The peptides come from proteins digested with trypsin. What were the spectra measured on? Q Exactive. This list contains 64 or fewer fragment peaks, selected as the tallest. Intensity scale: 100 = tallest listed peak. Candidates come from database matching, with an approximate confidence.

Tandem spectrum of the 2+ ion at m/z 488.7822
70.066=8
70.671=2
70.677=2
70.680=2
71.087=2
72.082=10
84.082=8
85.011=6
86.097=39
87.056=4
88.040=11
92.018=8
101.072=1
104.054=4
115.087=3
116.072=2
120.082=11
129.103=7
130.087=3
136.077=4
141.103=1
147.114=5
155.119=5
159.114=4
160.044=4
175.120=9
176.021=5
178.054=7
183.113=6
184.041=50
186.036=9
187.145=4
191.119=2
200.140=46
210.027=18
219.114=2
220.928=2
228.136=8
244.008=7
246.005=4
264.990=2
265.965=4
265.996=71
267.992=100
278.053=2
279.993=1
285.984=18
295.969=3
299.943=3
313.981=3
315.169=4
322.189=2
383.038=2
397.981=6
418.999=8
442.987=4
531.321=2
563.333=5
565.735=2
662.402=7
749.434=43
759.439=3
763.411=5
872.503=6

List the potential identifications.
NISVQIFR (0.98)

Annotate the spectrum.
200.14: a2; 749.43: y6; 86.10: immonium L/I; 120.08: immonium F; 72.08: immonium V; 175.12: y1; 228.14: b2; 662.40: y5; 563.33: y4; 87.06: a1; 315.17: b3; 322.19: y2; 101.07: immonium Q

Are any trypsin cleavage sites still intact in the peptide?
Count: 0.

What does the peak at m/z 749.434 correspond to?
The peak at m/z 749.434 is assigned to y6, which represents the last 6 residues (SVQIFR), charge 1+.

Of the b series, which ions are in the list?
b2 and b3.